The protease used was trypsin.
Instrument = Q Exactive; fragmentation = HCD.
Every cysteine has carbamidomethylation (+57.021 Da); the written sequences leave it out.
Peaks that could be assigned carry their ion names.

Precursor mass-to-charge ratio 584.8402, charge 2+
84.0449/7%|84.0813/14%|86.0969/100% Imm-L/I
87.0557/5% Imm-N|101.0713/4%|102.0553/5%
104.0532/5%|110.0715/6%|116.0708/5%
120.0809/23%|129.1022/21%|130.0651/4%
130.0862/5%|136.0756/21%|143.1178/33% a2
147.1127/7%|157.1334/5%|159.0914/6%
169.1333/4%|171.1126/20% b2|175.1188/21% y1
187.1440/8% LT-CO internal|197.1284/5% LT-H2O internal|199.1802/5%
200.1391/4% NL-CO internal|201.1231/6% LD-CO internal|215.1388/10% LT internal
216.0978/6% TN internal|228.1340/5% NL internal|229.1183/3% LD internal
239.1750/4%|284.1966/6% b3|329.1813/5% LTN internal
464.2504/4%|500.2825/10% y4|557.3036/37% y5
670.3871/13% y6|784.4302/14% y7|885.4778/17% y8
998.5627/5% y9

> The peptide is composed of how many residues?
Length: 11 residues.

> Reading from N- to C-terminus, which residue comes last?
The residue is arginine (R).

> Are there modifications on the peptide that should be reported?
No modifications to list.

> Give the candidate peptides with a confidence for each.
1) GILTNLGPLDR [99%]

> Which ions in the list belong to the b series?
b2 and b3.